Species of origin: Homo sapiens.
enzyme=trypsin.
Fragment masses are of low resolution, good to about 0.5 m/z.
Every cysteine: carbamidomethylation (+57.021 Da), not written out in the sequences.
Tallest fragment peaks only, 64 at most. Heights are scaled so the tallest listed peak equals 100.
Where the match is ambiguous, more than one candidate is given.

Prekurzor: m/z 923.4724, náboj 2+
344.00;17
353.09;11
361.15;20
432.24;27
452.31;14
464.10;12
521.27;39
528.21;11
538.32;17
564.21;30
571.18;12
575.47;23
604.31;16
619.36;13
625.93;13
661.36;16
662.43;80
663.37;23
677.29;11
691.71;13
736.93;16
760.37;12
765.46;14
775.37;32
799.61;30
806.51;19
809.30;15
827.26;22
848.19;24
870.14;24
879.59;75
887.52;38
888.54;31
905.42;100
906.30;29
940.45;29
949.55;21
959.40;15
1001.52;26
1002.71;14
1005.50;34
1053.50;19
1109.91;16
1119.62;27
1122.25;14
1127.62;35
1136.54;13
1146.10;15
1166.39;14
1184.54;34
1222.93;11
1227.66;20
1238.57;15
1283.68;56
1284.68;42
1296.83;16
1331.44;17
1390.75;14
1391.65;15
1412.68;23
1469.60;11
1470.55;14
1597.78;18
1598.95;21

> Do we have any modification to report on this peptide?
Yes. Modification entry: oxidation on M2 and methylation on E13.

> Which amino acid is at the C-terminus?
It is arginine (R).

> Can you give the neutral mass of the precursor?
Subtract 1.00728 from the m/z and multiply the result by 2: 1844.930 Da.

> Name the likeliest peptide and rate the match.
TM(ox)QGEGPQLLLSE(me)AVSR (highly likely)

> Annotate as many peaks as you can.
361.15: y3+ | 432.24: y4+ | 662.43: y6+ | 775.37: y7+ | 1001.52: y9+ | 1283.68: y12+ | 1412.68: y13+ | 1469.60: y14+ | 1597.78: y15+ | 799.61: y15++ | 1184.54: b11+ | 827.26: b8-H2O+ | 940.45: b9-H2O+ | 1053.50: b10-H2O+ | 663.37: y6+ isotope | 1002.71: y9+ isotope | 1284.68: y12+ isotope | 1598.95: y15+ isotope

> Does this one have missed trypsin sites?
The peptide contains none.

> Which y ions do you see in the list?
y3, y4, y6, y7, y9, y12, y13, y14 and y15.

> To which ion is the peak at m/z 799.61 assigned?
The peak at m/z 799.61 belongs to y15++, i.e. the last 15 residues (QGEGPQLLLSEAVSR), charge 2+.

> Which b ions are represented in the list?
b11.